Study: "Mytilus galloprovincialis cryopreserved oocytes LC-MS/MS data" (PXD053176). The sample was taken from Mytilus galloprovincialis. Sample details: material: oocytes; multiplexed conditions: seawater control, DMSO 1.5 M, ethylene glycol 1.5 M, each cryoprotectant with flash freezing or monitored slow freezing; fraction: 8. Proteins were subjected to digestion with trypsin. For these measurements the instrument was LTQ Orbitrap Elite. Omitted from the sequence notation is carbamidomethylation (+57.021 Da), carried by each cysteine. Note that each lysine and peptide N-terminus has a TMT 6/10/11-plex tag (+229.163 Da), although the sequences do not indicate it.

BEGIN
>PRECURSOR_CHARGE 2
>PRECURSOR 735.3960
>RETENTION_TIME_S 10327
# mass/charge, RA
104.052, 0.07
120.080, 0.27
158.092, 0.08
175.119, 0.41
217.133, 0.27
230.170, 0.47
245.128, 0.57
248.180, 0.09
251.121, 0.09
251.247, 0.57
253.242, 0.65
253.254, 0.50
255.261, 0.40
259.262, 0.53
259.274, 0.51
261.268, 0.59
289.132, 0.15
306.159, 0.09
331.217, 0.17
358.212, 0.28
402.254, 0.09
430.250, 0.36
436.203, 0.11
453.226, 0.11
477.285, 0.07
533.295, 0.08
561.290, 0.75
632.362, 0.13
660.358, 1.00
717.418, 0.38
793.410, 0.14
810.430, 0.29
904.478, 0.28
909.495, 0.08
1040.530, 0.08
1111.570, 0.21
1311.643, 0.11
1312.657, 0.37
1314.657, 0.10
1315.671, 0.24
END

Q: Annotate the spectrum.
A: 175.119 y1, 306.159 y2, 453.226 y3, 810.430 y6, 909.495 y7, 1040.530 y8, 1111.570 y9, 430.250 b2, 561.290 b3, 660.358 b4, 904.478 b6, 158.092 y1-NH3, 289.132 y2-NH3, 436.203 y3-NH3, 793.410 y6-NH3, 331.217 a1, 402.254 a2, 533.295 a3, 632.362 a4, 217.133 int PF-CO, 245.128 int PF, 358.212 int PFI, 104.052 imm M, 120.080 imm F, 230.170 cleaved tag

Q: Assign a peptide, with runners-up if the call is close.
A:
* EAMVPFIFMR - 0.99

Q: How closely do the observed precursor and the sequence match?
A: Taking 735.3960 as the calculated m/z, the error equals +0.1 ppm.